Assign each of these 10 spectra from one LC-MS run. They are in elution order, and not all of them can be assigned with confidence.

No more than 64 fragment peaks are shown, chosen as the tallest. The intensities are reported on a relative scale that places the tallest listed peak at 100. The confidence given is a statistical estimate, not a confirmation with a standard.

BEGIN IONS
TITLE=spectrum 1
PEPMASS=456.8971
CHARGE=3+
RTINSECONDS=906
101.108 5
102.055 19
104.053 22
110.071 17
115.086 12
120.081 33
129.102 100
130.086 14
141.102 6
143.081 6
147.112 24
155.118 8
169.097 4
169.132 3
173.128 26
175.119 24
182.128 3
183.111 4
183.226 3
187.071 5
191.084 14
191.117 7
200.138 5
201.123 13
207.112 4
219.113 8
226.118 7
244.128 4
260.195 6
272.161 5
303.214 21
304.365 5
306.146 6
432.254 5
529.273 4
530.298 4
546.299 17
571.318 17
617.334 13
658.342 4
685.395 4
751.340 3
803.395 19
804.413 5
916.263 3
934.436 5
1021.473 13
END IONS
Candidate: KAFSMGEANEKR with an M+1 precursor
Confidence: 0.99
Modifications: none
Share of listed intensity explained: 40%
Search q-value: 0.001
Peak annotations:
m/z 101.11: a(1)+
m/z 102.06: Imm-E
m/z 104.05: Imm-M
m/z 120.08: Imm-F
m/z 175.12: y(1)+
m/z 182.13: b(2)-H2O+
m/z 183.11: b(2)-NH3+
m/z 200.14: b(2)+
m/z 303.21: y(2)+
m/z 306.15: int. AFS
m/z 432.25: y(3)+
m/z 529.27: y(4)-NH3+
m/z 546.30: y(4)+
m/z 617.33: y(5)+
m/z 751.34: b(7)+
m/z 803.40: y(7)+
m/z 934.44: y(8)+
m/z 1021.47: y(9)+

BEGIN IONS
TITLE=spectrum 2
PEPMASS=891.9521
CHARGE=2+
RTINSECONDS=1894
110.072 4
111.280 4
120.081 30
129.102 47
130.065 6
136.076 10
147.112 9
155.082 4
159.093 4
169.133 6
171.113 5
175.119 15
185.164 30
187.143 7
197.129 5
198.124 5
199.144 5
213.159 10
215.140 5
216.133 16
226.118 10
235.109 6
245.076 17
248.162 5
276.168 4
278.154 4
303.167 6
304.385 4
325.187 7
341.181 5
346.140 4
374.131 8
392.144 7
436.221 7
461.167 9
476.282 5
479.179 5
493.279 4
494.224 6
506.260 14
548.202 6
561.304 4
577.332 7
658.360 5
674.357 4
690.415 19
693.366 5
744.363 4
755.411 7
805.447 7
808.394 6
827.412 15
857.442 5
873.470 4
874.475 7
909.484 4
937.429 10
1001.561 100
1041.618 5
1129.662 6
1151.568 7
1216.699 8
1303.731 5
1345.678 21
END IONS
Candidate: EDFSSSKPVDITSITR with an M+1 precursor
Confidence: 0.99
Modifications: none
Share of listed intensity explained: 49%
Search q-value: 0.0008
Peak annotations:
m/z 120.08: Imm-F
m/z 169.13: int. PV-CO
m/z 175.12: y(1)+
m/z 187.14: int. IT-CO
m/z 197.13: int. PV
m/z 198.12: int. SK-H2O
m/z 215.14: int. IT
m/z 216.13: int. SK
m/z 235.11: int. FS
m/z 245.08: b(2)+
m/z 276.17: y(2)+
m/z 303.17: int. SSK
m/z 374.13: b(3)-H2O+
m/z 392.14: b(3)+
m/z 461.17: b(4)-H2O+
m/z 476.28: y(4)+
m/z 479.18: b(4)+
m/z 548.20: b(5)-H2O+
m/z 577.33: y(5)+
m/z 690.42: y(6)+
m/z 805.45: y(7)+
m/z 1001.56: y(9)+
m/z 1129.66: y(10)+
m/z 1216.70: y(11)+
m/z 1303.73: y(12)+

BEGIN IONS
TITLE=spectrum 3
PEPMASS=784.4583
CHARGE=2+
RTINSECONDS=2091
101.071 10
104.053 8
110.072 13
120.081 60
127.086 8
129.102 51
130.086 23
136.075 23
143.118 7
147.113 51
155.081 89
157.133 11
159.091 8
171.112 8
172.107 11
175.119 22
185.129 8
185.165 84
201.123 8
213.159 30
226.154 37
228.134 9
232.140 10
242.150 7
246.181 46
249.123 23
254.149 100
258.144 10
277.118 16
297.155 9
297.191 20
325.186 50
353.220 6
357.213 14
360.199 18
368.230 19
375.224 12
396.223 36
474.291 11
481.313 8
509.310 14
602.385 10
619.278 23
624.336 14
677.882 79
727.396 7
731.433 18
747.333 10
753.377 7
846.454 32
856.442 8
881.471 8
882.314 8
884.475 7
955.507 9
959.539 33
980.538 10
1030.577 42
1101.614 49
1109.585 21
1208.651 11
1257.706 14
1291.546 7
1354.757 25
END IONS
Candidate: VLPGVAALDEKVEVK with an M+1 precursor
Confidence: 0.99
Modifications: none
Share of listed intensity explained: 57%
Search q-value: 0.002
Peak annotations:
m/z 129.10: y(1)-H2O+
m/z 130.09: y(1)-NH3+
m/z 147.11: y(1)+
m/z 185.17: a(2)+
m/z 213.16: b(2)+
m/z 228.13: int. GVA
m/z 242.15: int. VAA
m/z 246.18: y(2)+
m/z 254.15: int. PGV
m/z 325.19: int. PGVA
m/z 357.21: y(3)-H2O+
m/z 375.22: y(3)+
m/z 396.22: int. PGVAA
m/z 474.29: y(4)+
m/z 509.31: int. PGVAAL
m/z 602.39: y(5)+
m/z 677.88: y(13)++
m/z 731.43: y(6)+
m/z 846.45: y(7)+
m/z 959.54: y(8)+
m/z 1030.58: y(9)+
m/z 1101.61: y(10)+
m/z 1257.71: y(12)+
m/z 1354.76: y(13)+

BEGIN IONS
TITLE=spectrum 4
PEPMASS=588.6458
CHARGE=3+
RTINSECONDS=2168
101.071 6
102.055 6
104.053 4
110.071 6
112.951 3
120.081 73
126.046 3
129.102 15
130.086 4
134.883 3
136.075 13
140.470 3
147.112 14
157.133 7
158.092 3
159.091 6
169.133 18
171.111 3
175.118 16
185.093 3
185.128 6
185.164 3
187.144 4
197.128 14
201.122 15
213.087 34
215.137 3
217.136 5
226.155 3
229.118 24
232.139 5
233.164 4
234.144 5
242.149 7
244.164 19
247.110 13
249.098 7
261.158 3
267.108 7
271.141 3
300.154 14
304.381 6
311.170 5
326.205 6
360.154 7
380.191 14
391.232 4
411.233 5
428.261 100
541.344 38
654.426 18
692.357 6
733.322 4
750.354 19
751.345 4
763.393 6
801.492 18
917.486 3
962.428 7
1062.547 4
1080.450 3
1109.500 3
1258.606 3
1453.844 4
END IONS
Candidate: EHIQQNPDFLLPVGR with an M+1 precursor
Confidence: 0.99
Modifications: none
Share of listed intensity explained: 64%
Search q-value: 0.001
Peak annotations:
m/z 101.07: Imm-Q
m/z 102.06: a(1)+
m/z 110.07: Imm-H
m/z 120.08: Imm-F
m/z 158.09: y(1)-NH3+
m/z 169.13: int. PV-CO
m/z 175.12: y(1)+
m/z 185.09: int. PD-CO
m/z 197.13: int. PV
m/z 213.09: int. PD
m/z 232.14: y(2)+
m/z 233.16: int. FL-CO
m/z 242.15: int. IQ
m/z 249.10: b(2)-H2O+
m/z 261.16: int. FL
m/z 267.11: b(2)+
m/z 360.15: int. PDF
m/z 380.19: b(3)+
m/z 411.23: y(4)-NH3+
m/z 428.26: y(4)+
m/z 541.34: y(5)+
m/z 654.43: y(6)+
m/z 733.32: b(6)-NH3+
m/z 750.35: b(6)+
m/z 801.49: y(7)+
m/z 962.43: b(8)+
m/z 1109.50: b(9)+

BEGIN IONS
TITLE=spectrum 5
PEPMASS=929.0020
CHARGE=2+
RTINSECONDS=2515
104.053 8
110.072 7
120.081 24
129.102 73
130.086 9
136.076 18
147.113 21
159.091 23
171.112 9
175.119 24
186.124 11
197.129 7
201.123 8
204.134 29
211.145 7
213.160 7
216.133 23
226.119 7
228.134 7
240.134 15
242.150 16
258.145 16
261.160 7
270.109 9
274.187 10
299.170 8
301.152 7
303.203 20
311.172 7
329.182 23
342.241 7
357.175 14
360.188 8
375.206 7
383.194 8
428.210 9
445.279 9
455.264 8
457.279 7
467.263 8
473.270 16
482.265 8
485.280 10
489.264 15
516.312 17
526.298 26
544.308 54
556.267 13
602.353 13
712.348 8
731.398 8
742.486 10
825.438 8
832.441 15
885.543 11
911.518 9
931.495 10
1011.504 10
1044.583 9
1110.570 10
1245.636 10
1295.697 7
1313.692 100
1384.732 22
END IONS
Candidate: not identified

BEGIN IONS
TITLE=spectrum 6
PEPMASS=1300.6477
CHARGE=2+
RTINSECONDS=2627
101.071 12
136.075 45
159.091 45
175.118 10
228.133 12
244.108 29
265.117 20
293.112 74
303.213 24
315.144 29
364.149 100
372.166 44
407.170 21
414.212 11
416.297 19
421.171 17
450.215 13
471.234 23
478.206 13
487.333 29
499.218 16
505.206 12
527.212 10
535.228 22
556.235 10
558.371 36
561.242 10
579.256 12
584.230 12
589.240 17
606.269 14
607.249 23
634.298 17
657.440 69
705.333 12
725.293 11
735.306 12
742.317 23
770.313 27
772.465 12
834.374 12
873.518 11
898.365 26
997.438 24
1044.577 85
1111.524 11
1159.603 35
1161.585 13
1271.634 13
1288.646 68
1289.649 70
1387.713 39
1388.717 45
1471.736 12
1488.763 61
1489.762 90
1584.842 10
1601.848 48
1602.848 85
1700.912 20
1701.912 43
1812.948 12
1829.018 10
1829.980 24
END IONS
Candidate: YEAYGWQVLTVEDGNTDVAALRK with an M+2 precursor
Confidence: 0.99
Modifications: none
Share of listed intensity explained: 86%
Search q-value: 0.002
Peak annotations:
m/z 101.07: Imm-Q
m/z 136.08: Imm-Y
m/z 159.09: Imm-W
m/z 228.13: int. QV
m/z 244.11: int. GW
m/z 265.12: a(2)+
m/z 293.11: b(2)+
m/z 303.21: y(2)+
m/z 315.14: int. WQ
m/z 364.15: b(3)+
m/z 372.17: int. GWQ
m/z 407.17: int. YGW
m/z 414.21: int. WQV
m/z 416.30: y(3)+
m/z 421.17: int. EAYG
m/z 471.23: int. GWQV
m/z 478.21: int. AYGW
m/z 487.33: y(4)+
m/z 499.22: a(4)+
m/z 527.21: b(4)+
m/z 535.23: int. YGWQ
m/z 556.24: a(5)+
m/z 558.37: y(5)+
m/z 584.23: b(5)+
m/z 657.44: y(6)+
m/z 742.32: a(6)+
m/z 770.31: b(6)+
m/z 772.47: y(7)+
m/z 873.52: y(8)+
m/z 898.37: b(7)+
m/z 997.44: b(8)+
m/z 1044.58: y(10)+
m/z 1159.60: y(11)+
m/z 1288.65: y(12)+
m/z 1289.65: y(12)+ M+1
m/z 1387.71: y(13)+
m/z 1388.72: y(13)+ M+1
m/z 1471.74: y(14)-NH3+
m/z 1488.76: y(14)+
m/z 1489.76: y(14)+ M+1
m/z 1601.85: y(15)+
m/z 1602.85: y(15)+ M+1
m/z 1700.91: y(16)+
m/z 1701.91: y(16)+ M+1

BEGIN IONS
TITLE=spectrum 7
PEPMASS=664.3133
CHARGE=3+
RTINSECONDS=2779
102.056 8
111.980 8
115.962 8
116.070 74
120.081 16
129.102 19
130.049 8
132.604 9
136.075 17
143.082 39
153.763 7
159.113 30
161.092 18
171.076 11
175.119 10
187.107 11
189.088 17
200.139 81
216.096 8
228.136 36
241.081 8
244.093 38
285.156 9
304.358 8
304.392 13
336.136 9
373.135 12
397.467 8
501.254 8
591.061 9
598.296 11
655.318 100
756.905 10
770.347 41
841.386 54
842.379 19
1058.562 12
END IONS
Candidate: NIGFM[+15.9949]LQDDVADGPYYR with an M+1 precursor
Confidence: 0.90
Modifications: oxidation on M5
Share of listed intensity explained: 53%
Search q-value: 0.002
Peak annotations:
m/z 120.08: Imm-F
m/z 136.08: Imm-Y
m/z 175.12: y(1)+
m/z 200.14: a(2)+
m/z 216.10: int. QD-CO
m/z 228.14: b(2)+
m/z 244.09: int. QD
m/z 285.16: b(3)+
m/z 501.25: y(3)+
m/z 598.30: y(4)+
m/z 655.32: y(5)+
m/z 770.35: y(6)+
m/z 841.39: y(7)+

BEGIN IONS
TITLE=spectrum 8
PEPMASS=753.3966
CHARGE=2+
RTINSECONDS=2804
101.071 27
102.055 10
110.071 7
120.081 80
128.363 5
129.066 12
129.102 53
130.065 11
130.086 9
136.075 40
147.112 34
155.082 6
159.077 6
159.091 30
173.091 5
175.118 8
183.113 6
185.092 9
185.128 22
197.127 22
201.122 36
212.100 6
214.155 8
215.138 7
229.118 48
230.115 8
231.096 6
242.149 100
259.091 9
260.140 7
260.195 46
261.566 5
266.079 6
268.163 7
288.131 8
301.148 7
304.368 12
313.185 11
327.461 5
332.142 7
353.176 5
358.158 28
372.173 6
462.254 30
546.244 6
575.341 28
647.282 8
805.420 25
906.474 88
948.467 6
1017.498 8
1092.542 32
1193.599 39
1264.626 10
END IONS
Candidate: GAIATWTSE[+14.0157]ISDLK
Confidence: 0.90
Modifications: methylation on E9
Share of listed intensity explained: 68%
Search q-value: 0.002
Peak annotations:
m/z 101.07: a(2)+
m/z 129.07: b(2)+
m/z 129.10: y(1)-H2O+
m/z 130.09: y(1)-NH3+
m/z 147.11: y(1)+
m/z 155.08: int. AT-H2O
m/z 159.09: Imm-W
m/z 173.09: int. AT
m/z 183.11: int. IS-H2O
m/z 185.13: int. AI
m/z 201.12: int. IS
m/z 214.16: a(3)+
m/z 229.12: int. DL
m/z 231.10: int. SE[+14.0157]
m/z 242.15: b(3)+
m/z 260.14: int. TW-CO
m/z 260.20: y(2)+
m/z 288.13: int. TW
m/z 313.19: b(4)+
m/z 332.14: int. TSE[+14.0157]
m/z 462.25: y(4)+
m/z 575.34: y(5)+
m/z 805.42: y(7)+
m/z 906.47: y(8)+
m/z 1092.54: y(9)+
m/z 1193.60: y(10)+
m/z 1264.63: y(11)+

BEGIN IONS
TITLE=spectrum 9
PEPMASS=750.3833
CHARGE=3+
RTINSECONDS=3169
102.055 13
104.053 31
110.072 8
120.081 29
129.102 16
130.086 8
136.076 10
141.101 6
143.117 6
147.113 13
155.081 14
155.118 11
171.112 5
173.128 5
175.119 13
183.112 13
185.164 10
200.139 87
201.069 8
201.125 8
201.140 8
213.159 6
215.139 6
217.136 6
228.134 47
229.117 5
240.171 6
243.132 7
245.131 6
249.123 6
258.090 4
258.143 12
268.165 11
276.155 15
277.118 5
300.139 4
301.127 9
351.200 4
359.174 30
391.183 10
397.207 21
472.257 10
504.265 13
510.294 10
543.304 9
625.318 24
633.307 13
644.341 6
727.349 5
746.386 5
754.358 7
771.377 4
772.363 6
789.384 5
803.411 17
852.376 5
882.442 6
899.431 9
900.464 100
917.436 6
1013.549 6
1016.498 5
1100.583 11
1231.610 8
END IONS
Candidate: NIMLATGSEVMSLPGIELDEK with an M+2 precursor
Confidence: 0.99
Modifications: none
Share of listed intensity explained: 74%
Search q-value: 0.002
Peak annotations:
m/z 102.06: Imm-E
m/z 104.05: Imm-M
m/z 129.10: y(1)-H2O+
m/z 130.09: y(1)-NH3+
m/z 143.12: int. GI-CO
m/z 147.11: y(1)+
m/z 155.08: int. PG
m/z 171.11: int. GI
m/z 200.14: a(2)+
m/z 215.14: int. IE-CO
m/z 217.14: int. IM-CO
m/z 228.13: b(2)+
m/z 229.12: int. EV
m/z 243.13: int. IE
m/z 245.13: int. IM
m/z 258.14: y(2)-H2O+
m/z 268.17: int. LPG
m/z 276.16: y(2)+
m/z 359.17: b(3)+
m/z 391.18: y(3)+
m/z 397.21: int. PGIE
m/z 472.26: b(4)+
m/z 504.27: y(4)+
m/z 510.29: int. PGIEL
m/z 625.32: int. PGIELD
m/z 633.31: y(5)+
m/z 644.34: b(6)+
m/z 746.39: y(6)+
m/z 803.41: y(7)+
m/z 899.43: b(9)-H2O+
m/z 900.46: y(8)+
m/z 917.44: b(9)+
m/z 1013.55: y(9)+
m/z 1016.50: b(10)+
m/z 1100.58: y(10)+
m/z 1231.61: y(11)+

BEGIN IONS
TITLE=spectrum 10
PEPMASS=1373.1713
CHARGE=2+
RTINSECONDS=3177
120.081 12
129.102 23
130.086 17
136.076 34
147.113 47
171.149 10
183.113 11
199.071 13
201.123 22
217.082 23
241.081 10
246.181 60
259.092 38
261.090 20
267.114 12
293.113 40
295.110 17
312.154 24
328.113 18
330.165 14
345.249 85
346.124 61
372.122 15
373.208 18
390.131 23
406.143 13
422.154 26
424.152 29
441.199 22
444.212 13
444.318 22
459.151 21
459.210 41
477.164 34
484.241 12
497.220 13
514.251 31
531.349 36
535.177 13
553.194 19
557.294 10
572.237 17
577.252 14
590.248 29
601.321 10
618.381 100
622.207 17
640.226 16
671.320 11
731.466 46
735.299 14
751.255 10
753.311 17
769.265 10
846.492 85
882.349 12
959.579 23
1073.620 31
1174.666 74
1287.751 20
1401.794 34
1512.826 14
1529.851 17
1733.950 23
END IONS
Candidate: LSEEMYEEGFQNITNIDISSVVVK with an M+1 precursor
Confidence: 0.99
Modifications: none
Share of listed intensity explained: 88%
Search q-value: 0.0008
Peak annotations:
m/z 120.08: Imm-F
m/z 129.10: y(1)-H2O+
m/z 130.09: y(1)-NH3+
m/z 136.08: Imm-Y
m/z 147.11: y(1)+
m/z 183.11: b(2)-H2O+
m/z 199.07: int. SE-H2O
m/z 201.12: b(2)+
m/z 217.08: int. SE
m/z 241.08: int. EE-H2O
m/z 246.18: y(2)+
m/z 259.09: int. EE
m/z 261.09: int. EM
m/z 267.11: int. MY-CO
m/z 293.11: int. YE
m/z 295.11: int. MY
m/z 312.15: b(3)-H2O+
m/z 328.11: int. SEE-H2O
m/z 330.17: b(3)+
m/z 345.25: y(3)+
m/z 346.12: int. SEE
m/z 372.12: int. EEM-H2O
m/z 373.21: int. SSVV
m/z 390.13: int. EEM
m/z 406.14: int. EMY-H2O
m/z 422.15: int. YEE
m/z 424.15: int. EMY
m/z 441.20: b(4)-H2O+
m/z 444.21: int. TNID
m/z 444.32: y(4)+
m/z 459.21: b(4)+
m/z 477.16: int. SEEM
m/z 531.35: y(5)+
m/z 553.19: int. EEMY
m/z 572.24: b(5)-H2O+
m/z 590.25: b(5)+
m/z 618.38: y(6)+
m/z 731.47: y(7)+
m/z 735.30: b(6)-H2O+
m/z 753.31: b(6)+
m/z 846.49: y(8)+
m/z 882.35: b(7)+
m/z 959.58: y(9)+
m/z 1073.62: y(10)+
m/z 1174.67: y(11)+
m/z 1287.75: y(12)+
m/z 1401.79: y(13)+
m/z 1512.83: y(14)-NH3+
m/z 1529.85: y(14)+
m/z 1733.95: y(16)+

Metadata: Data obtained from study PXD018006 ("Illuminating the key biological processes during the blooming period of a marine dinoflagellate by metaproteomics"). Sampled organism(s): Prorocentrum donghaiense. Metaproteomic comparison of field-collected cells of the bloom-forming marine dinoflagellate Prorocentrum donghaiense at non-bloom, mid-bloom and late-bloom stages, asking how high biomass growth is sustained under low CO2 and inorganic nutrients. The deposited runs appear to be high-pH fractions of peptide samples. Conditions of this sample: material: cells (field phytoplankton); setting: coastal sea, dinoflagellate bloom area; extract: tryptic peptides, high-pH reversed-phase fraction. The peptides result from digestion with trypsin. Acquisition: HCD on Q Exactive HF.